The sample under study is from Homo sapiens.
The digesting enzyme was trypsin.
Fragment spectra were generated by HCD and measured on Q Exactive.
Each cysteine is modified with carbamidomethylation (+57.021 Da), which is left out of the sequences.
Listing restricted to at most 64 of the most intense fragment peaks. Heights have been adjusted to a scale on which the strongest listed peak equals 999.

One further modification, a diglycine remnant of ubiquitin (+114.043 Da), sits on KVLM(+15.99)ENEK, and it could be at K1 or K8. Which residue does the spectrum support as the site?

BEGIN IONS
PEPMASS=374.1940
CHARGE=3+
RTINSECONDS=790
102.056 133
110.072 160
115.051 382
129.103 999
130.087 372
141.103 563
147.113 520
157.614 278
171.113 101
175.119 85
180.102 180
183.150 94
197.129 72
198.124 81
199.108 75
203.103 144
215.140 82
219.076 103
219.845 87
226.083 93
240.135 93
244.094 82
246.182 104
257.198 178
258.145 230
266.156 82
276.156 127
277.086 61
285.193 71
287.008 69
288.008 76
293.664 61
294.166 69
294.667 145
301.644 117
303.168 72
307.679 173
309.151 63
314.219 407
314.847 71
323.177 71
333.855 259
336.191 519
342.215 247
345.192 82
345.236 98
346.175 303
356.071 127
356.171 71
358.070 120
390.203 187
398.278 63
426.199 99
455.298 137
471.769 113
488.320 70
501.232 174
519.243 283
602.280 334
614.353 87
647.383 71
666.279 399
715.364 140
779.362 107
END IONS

Modified at K1: K(+114.04)VLM(+15.99)ENEK. Ion(s) y1 at 147.113, y4 at 519.243 and y5 at 666.279: match for K1, no match for K8.

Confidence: very strong
Peak assignments: imm E 102.056, y1-H2O 129.103, y1-NH3 130.087, y1 147.113, y2-H2O 258.145, y2 276.156, a2 314.219, b2 342.215, y3 390.203, b3 455.298, y4-H2O 501.232, y4 519.243, y5-CH4SO 602.280, y5 666.279, y6-CH4SO 715.364, y6 779.362